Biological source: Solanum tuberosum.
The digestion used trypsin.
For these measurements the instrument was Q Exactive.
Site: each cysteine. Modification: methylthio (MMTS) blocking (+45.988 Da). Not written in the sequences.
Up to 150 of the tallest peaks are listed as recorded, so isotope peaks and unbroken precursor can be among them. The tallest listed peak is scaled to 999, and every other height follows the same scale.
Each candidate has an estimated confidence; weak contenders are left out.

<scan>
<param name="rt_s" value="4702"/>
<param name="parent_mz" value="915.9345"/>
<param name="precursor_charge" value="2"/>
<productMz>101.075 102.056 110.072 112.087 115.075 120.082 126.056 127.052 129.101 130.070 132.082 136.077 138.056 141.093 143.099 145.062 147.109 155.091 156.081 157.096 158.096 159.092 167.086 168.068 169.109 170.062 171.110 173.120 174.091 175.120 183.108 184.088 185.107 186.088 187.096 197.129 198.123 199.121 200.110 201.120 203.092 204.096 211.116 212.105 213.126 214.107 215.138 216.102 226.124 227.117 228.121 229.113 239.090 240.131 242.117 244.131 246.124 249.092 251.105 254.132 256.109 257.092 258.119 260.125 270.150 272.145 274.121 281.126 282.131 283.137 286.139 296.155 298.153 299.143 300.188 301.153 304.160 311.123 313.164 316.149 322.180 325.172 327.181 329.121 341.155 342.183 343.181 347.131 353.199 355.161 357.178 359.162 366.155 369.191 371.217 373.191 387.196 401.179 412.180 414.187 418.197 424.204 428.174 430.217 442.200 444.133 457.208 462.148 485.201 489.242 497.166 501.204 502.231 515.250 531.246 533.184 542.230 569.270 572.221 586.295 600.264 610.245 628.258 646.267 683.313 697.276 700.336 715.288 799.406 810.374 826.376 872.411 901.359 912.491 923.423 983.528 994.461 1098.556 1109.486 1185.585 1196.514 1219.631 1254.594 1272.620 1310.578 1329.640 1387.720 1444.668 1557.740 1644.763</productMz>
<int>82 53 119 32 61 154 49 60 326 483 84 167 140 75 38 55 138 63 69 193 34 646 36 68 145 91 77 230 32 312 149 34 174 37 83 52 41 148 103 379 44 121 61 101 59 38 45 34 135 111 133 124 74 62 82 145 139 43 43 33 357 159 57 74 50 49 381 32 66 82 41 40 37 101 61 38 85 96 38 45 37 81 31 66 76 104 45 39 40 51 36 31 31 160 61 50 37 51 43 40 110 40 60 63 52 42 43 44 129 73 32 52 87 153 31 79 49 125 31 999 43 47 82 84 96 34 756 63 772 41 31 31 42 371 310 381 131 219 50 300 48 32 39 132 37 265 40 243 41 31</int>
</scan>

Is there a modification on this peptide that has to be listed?
No, nothing to report.

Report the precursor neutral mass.
1829.854 Da, obtained as 2 × (m/z − 1.00728).

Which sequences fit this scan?
#1 WSIDGSSDAIVNPANER [0.99]

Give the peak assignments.
Imm-E: 102.06
Imm-R-NH3: 112.09
internal GS: 145.06
Imm-W: 159.09
y1: 175.12
internal AN: 186.09
internal NP: 212.11
a2: 246.12
b2-H2O: 256.11
b2: 274.12
internal IDG: 286.14
y2: 304.16
internal SID: 316.15
b3-H2O: 369.19
y3-NH3: 401.18
internal PANE: 412.18
y4: 489.24
b4: 502.23
y5-NH3: 569.27
y5: 586.30
y6-NH3: 683.31
y6: 700.34
y7: 799.41
y8: 912.49
y9: 983.53
y10: 1098.56
y11: 1185.59
y12: 1272.62
y13: 1329.64
y14: 1444.67
y15: 1557.74

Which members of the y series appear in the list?
y1, y2, y4, y5, y6, y7, y8, y9, y10, y11, y12, y13, y14 and y15.

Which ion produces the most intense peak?
Identity of m/z 586.295: y5 - the last 5 residues (PANER), charge 1+.